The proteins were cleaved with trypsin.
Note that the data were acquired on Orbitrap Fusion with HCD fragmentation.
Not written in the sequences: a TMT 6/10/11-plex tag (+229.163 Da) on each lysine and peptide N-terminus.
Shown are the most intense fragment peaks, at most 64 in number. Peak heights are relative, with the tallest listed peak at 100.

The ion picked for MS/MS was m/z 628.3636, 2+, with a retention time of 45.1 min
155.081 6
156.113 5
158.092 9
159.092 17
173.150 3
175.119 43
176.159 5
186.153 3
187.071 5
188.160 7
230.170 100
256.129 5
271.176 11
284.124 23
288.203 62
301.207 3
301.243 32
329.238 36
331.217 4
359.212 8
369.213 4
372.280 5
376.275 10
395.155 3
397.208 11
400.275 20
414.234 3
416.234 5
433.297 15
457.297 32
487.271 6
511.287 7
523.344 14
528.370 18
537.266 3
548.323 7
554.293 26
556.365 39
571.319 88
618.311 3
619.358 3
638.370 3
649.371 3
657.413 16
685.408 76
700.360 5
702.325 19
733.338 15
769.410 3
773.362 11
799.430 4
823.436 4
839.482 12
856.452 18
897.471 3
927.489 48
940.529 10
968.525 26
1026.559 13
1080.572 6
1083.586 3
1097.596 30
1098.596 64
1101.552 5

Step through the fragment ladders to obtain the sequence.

Precursor record: m/z 628.3636 | charge 2+ | neutral mass 1254.713 Da.

With water plus a proton (19.018) as the starting point, the y ladder from the C-terminus reads:
y1 175.119: +156.101 = R
y2 288.203: +113.084 = L/I
y? 571.319: +283.116 = a gap (could be P + W, in either order)
y? 700.360: +129.041 = E
y? 799.430: +99.070 = V
y? 856.452: +57.022 = G
y? 927.489: +71.037 = A
End of the y ladder to MH+: 328.23 = V with the terminal +229.16

b series, N-terminal end first, starting from the mass of a proton (1.007):
b1 329.238: +328.231 = V with the terminal +229.16
b2 400.275: +71.037 = A
b3 457.297: +57.022 = G
b4 556.365: +99.068 = V
b5 685.408: +129.043 = E
b7 839.482: +154.074 = a gap (could be G + P, in either order)
b8 968.525: +129.043 = E
Difference between MH+ less water and the last b ion: 269.18 = a gap (could be L/I + R, in either order)

Combined: VAGVE(154.074 Da)ELR. These steps give only the mass of each gap. Leu and Ile weigh the same, so both are written L.

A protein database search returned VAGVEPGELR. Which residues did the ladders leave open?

PG weighs 154.074, for the gap of 154.074.
Whole peptide: calculated 1254.713 Da, measured 1254.713.

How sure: 99%
What each peak is: {"155.081": "int PG", "158.092": "y1-NH3", "175.119": "y1", "187.071": "int GE", "230.170": "whole tag", "271.176": "y2-NH3", "284.124": "int EPG", "288.203": "y2", "301.243": "a1", "329.238": "b1", "372.280": "a2", "397.208": "int PGEL", "400.275": "b2", "457.297": "b3", "528.370": "a4", "554.293": "y5-NH3", "556.365": "b4", "571.319": "y5", "619.358": "p-H2O 2+", "657.413": "a5", "685.408": "b5", "700.360": "y6", "799.430": "y7", "839.482": "b7", "856.452": "y8", "927.489": "y9", "940.529": "a8", "968.525": "b8"}